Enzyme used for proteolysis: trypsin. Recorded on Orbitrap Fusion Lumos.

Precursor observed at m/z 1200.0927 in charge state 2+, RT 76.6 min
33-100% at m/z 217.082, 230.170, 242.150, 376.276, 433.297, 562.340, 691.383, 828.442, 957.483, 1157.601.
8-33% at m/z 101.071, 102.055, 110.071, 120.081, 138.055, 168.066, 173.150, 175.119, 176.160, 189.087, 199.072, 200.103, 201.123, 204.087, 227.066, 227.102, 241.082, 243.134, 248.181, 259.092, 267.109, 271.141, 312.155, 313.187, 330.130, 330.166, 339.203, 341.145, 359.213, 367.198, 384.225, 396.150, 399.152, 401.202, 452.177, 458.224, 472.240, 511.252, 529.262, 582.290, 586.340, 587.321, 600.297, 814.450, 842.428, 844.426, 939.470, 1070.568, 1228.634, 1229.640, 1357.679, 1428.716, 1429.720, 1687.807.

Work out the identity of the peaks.
y1 +K(+229.16) = 376.28; y2 +G = 433.30; y3 +E = 562.34; y4 +E = 691.38; y5 +H = 828.44; y6 +E = 957.48; y7 +L = 1070.57; y8 +S = 1157.60; y9 +A = 1228.63; y10 +E = 1357.68; y11 +A = 1428.72; b2 +SE = 217.08; b3 +L = 330.17; b4 +Q = 458.22; b5 +A = 529.26; b6 +A = 600.30; b8 +LE = 842.43; y6-18 = 939.47; b2-18 = 199.07; b3-18 = 312.16; b5-18 = 511.25; b6-18 = 582.29; a2 = 189.09; internal-QA = 200.10; internal-SL = 201.12; internal-EE-18 = 241.08; internal-LQ = 242.15; internal-EL = 243.13; internal-EE = 259.09; internal-EH = 267.11; internal-QAA = 271.14; internal-LQA = 313.19; internal-EEA = 330.13; internal-LQAA = 384.23; internal-EHE = 396.15; internal-EASL = 401.20; immonium Q = 101.07; immonium E = 102.06; immonium H = 110.07; cleaved tag = 230.17; y9+i = 1229.64; y11+i = 1429.72

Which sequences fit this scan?
SELQAALEEAEASLEHEEGK(+229.16)
Probability: 0.99

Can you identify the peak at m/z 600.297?
The peak at m/z 600.297 is b6: the first 6 residues (SELQAA), charge 1+.

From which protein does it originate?
Myosin-1 (Myh1, Q5SX40), residues 1545 to 1564.